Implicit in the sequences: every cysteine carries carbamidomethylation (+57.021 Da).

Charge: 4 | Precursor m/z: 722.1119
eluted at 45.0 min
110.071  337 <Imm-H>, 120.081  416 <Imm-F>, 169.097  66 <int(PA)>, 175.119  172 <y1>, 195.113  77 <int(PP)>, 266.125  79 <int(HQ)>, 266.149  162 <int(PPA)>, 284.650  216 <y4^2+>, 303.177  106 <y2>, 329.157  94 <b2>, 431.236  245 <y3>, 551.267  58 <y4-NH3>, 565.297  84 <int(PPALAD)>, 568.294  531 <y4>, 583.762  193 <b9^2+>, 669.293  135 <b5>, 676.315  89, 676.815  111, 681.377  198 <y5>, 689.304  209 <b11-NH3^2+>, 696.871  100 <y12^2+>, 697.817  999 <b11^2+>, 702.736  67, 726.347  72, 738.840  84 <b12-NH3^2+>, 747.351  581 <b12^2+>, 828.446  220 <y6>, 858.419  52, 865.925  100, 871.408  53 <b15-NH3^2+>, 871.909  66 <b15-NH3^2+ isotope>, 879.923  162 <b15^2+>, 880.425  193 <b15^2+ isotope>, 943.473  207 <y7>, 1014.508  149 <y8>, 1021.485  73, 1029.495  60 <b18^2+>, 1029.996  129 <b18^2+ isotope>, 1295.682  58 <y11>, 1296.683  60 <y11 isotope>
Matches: {"(carb)-ERPQDRPEDLDVPPALADFIHQQR": "99%"}
Modifications: carbamylation on the N-terminus | Elemental formula: C124H193N39O41 | Precursor mass error: -1.1 ppm | Share of listed intensity explained: 92% | Protein match: Exosome complex component 10 (EXOSC10, Q01780) | Location: 222-245 | Organism: Homo sapiens | Residues the ladder does not order: E1-R2, P3-D5, R6-D9, L10-D11, P14-A15

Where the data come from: Sample source (organism): Homo sapiens. Sample details: strain: U1810; material: lung cancer cell line cells; time: 32 h after transfection; method: TMT-10plex, HiRIEF, Q Exactive. The protease used was trypsin. Fragmentation | HCD.